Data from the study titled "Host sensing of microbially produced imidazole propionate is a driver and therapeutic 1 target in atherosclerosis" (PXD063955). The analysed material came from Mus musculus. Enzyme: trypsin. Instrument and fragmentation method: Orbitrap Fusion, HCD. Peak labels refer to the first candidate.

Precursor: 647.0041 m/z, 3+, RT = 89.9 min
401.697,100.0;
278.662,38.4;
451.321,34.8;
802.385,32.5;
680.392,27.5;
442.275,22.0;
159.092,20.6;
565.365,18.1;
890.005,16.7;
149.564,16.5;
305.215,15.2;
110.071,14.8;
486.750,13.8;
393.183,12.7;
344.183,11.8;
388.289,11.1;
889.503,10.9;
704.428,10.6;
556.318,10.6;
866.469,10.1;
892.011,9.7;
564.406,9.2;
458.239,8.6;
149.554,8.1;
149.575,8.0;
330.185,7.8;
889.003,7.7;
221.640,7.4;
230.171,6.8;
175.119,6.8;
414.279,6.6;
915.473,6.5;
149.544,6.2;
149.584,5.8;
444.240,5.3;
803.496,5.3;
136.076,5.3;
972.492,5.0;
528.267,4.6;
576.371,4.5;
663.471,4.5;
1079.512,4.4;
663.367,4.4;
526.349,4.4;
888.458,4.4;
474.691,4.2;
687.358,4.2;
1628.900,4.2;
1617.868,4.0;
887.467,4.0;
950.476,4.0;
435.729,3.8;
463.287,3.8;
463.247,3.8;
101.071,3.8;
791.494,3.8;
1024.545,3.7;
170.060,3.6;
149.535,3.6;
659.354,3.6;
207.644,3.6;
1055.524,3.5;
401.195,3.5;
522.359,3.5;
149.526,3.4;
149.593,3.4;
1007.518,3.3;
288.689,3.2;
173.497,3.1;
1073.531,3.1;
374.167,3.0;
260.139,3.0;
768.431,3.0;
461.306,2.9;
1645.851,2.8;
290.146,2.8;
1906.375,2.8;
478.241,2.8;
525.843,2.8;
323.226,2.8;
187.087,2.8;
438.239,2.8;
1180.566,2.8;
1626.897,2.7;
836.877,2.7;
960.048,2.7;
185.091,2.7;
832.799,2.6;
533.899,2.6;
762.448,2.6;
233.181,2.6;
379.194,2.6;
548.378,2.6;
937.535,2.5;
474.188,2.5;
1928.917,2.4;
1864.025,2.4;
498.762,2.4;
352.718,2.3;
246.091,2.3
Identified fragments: {"451.321": "y1 +K(+304.21)", "565.365": "y2 +N", "680.392": "y3 +D", "866.469": "y4 +W", "1024.545": "y6 +GT", "442.275": "b1 +(+304.21)-H", "221.640": "b1^2+", "556.318": "b2 +N", "278.662": "b2^2+", "687.358": "b3 +M", "344.183": "b3^2+", "802.385": "b4 +D", "401.697": "b4^2+", "915.473": "b5 +I", "458.239": "b5^2+", "972.492": "b6 +G", "486.750": "b6^2+", "1073.531": "b7 +T", "663.367": "y3-17", "1007.518": "y6-17", "393.183": "b4-17^2+", "478.241": "b6-17^2+", "1055.524": "b7-18", "528.267": "b7-18^2+", "414.279": "a1", "246.091": "internal NM", "110.071": "immonium H", "159.092": "immonium W", "305.215": "cleaved tag"}
What it could be: {"(+304.21)-HNMDIGTWDNK(+304.21)": "99%"}
Theoretical neutral mass: 1937.9915 Da | Explained intensity: 58% | Backbone bonds with an ion: 10 of 10 | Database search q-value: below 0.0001 | Neutral mass: 1937.990 Da